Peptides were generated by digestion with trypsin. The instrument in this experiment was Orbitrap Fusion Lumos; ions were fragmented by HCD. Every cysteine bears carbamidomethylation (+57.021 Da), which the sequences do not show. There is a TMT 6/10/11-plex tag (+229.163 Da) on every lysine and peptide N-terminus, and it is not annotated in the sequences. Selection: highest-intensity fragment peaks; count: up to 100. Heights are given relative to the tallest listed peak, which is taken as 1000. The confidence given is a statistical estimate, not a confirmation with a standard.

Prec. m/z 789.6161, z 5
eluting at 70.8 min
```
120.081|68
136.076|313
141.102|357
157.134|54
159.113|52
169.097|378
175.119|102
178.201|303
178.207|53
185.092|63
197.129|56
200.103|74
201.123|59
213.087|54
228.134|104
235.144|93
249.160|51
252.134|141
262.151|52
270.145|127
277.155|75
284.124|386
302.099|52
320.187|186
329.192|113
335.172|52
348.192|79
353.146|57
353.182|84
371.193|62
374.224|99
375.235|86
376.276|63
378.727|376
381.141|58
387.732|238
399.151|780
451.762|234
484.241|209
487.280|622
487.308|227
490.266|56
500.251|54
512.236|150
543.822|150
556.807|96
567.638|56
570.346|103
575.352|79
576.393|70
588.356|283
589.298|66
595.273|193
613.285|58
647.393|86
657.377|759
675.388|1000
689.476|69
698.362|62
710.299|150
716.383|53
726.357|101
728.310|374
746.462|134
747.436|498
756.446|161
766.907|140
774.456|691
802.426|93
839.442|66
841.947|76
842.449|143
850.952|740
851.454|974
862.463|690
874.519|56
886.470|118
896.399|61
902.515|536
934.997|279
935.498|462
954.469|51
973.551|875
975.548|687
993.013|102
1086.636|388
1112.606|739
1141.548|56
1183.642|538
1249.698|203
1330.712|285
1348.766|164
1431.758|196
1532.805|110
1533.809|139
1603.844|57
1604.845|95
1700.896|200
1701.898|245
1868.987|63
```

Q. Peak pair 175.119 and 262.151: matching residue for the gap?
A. The observed gap, 87.032, agrees with the residue mass of serine (S), 87.032.

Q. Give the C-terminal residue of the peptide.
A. It is arginine (R).

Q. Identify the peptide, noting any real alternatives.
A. GSITSVQAIYVPADDLTDPAPATTFAHLDATTVLSR, probability 0.99

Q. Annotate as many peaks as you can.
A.
175.12,y1+
262.15,y2+
375.24,y3+
575.35,y5+
747.44,y7+
862.46,y8+
975.55,y9+
1112.61,y10+
556.81,y10++
1183.64,y11+
1330.71,y12+
1431.76,y13+
716.38,y13++
1532.81,y14+
766.91,y14++
1603.84,y15+
802.43,y15++
1700.90,y16+
850.95,y16++
567.64,y16+++
886.47,y17++
1868.99,y18+
935.00,y18++
374.22,b2+
487.31,b3+
588.36,b4+
675.39,b5+
774.46,b6+
902.52,b7+
973.55,b8+
1086.64,b9+
1249.70,b10+
1348.77,b11+
841.95,y16-H2O++
570.35,b4-H2O+
657.38,b5-H2O+
756.45,b6-H2O+
647.39,a5+
746.46,a6+
874.52,a7+
141.10,int. PA-CO
169.10,int. PA
185.09,int. DP-CO
197.13,int. VP
200.10,int. QA
201.12,int. SI
213.09,int. DP
228.13,int. VQ
249.16,int. IY-CO
252.13,int. PAT-H2O
270.15,int. PAT
277.16,int. IY
284.12,int. PAD
302.10,int. ADD
348.19,int. AIY
371.19,int. PATT
399.15,int. PADD
512.24,int. PADDL
589.30,int. PATTFA
613.29,int. PADDLT
120.08,immonium F
136.08,immonium Y
842.45,y16-H2O++ isotope
851.45,y16++ isotope
935.50,y18++ isotope
1533.81,y14+ isotope
1604.85,y15+ isotope
1701.90,y16+ isotope

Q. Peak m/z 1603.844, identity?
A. The ion y15+ gives the peak at m/z 1603.844; it corresponds to the last 15 residues (ATTFAHLDATTVLSR), charge 1+.

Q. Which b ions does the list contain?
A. b2, b3, b4, b5, b6, b7, b8, b9, b10 and b11.

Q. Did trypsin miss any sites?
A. It has none.

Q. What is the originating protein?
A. ATP synthase F(1) complex catalytic subunit beta, mitochondrial (Atp5f1b, P56480), residues 352 to 387.